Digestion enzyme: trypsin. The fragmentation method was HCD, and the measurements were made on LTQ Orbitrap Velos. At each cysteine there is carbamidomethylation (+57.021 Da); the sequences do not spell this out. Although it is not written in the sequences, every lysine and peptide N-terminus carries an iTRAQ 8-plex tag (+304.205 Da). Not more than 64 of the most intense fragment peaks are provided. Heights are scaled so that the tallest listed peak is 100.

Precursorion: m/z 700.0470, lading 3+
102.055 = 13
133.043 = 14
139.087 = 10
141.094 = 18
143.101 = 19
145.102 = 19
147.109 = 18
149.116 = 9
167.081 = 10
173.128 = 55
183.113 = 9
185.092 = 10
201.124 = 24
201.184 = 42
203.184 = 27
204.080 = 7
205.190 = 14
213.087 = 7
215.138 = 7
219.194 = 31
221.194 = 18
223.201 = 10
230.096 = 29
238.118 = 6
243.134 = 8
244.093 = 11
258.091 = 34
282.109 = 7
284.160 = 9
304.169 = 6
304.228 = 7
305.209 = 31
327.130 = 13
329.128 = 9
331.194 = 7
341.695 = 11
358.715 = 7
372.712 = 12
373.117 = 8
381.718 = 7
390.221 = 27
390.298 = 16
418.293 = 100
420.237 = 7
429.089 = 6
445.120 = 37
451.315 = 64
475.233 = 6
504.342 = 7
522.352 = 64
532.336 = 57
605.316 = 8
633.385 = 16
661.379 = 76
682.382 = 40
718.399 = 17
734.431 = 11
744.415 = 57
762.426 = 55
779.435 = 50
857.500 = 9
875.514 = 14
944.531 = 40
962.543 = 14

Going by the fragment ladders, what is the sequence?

The precursor ion at m/z 700.0470 carries charge 3+, so its neutral mass is 2097.119 Da.

y ladder (C-terminus first), start = water + proton (19.018):
y1 451.315: +432.297 = K(+304.21)
y2 522.352: +71.037 = A
y3 682.382: +160.030 = C(+57.02)
y4 779.435: +97.053 = P
From: last y ion; to: whole peptide (MH+); difference: 1318.69 = an unassigned stretch

The b series is read from the N-terminus and starts from a proton (1.007):
b1 418.293: +417.286 = L/I with the terminal +304.21
b2 532.336: +114.043 = N
b3 661.379: +129.043 = E
b4 762.426: +101.047 = T
b5 875.514: +113.088 = L/I
b6 962.543: +87.029 = S

Given the precursor mass, the b ion at 962.543 and the y ion at 779.435 break bonds that are 357.16 apart: an unassigned stretch

These steps get as far as LNETLS<357.16>PCAK, leaving the gaps open. Leu and Ile weigh the same, so both are written L.

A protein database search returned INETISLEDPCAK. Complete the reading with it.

LED accounts for the 357.16 gap (calc. 357.154).
Calculated mass 2097.124 Da; observed 2097.119 Da.

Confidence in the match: very high, 99%
Fragment matches: [(451.315, "y1"), (522.352, "y2"), (682.382, "y3"), (341.695, "y3++"), (779.435, "y4"), (390.221, "y4++"), (418.293, "b1"), (532.336, "b2"), (661.379, "b3"), (762.426, "b4"), (875.514, "b5"), (962.543, "b6"), (744.415, "b4-H2O"), (857.500, "b5-H2O"), (944.531, "b6-H2O"), (390.298, "a1"), (504.342, "a2"), (633.385, "a3"), (734.431, "a4"), (173.128, "internal-IS-CO"), (183.113, "internal-IS-H2O"), (185.092, "internal-DP-CO"), (201.124, "internal-IS"), (213.087, "internal-DP"), (215.138, "internal-TI"), (230.096, "internal-PC-CO"), (243.134, "internal-LE"), (244.093, "internal-NE"), (258.091, "internal-PC"), (329.128, "internal-PCA"), (373.117, "internal-DPC"), (102.055, "imm(E)"), (133.043, "imm(C(cam))"), (305.209, "whole tag")]